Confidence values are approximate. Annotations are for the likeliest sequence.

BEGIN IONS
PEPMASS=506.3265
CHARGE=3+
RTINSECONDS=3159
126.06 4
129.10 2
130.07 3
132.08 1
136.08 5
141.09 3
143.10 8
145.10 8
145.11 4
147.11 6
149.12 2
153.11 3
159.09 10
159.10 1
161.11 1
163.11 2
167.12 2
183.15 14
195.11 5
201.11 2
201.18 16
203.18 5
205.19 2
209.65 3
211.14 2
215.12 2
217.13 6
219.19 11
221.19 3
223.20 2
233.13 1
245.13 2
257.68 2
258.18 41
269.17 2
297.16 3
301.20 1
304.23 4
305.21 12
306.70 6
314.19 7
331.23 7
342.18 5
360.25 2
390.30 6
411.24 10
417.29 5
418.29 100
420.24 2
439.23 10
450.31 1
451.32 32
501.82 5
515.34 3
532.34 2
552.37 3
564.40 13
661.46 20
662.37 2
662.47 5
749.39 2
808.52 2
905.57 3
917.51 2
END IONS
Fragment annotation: 451.32 is y1 +K[+304.2054], 564.40 is y2 +L, 661.46 is y3 +P, 331.23 is y3(2+), 808.52 is y4 +F, 905.57 is y5 +P, 501.82 is y6(2+) +P, 418.29 is b1 +[+304.2054]-L, 515.34 is b2 +P, 390.30 is a1, 167.12 is int. PP-CO, 183.15 is int. PL-CO, 195.11 is int. PP, 211.14 is int. PL, 217.13 is int. PF-CO, 245.13 is int. PF, 342.18 is int. PPF, 439.23 is int. PPPF, 305.21 is whole tag
Top hit: [+304.2054]-LPPPFPLK[+304.2054]
Assignment confidence: very strong, 99%
Modified residues: an iTRAQ 8-plex tag on the N-terminus and an iTRAQ 8-plex tag on K8
Chemical formula: C61[13C]14H121N15[15N]2O15
Precursor mass error: -4.1 ppm
Explained intensity: 54%
Bonds covered: 7 of 7
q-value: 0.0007
Neutral mass: 1515.958 Da
Order not fixed by the main ion series: none

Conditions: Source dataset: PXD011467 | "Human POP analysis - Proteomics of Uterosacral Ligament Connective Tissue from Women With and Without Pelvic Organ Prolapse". The sample derives from Homo sapiens. Sample conditions: material: uterosacral ligament connective tissue. Protease: trypsin. Mass spectrometer used: Q Exactive.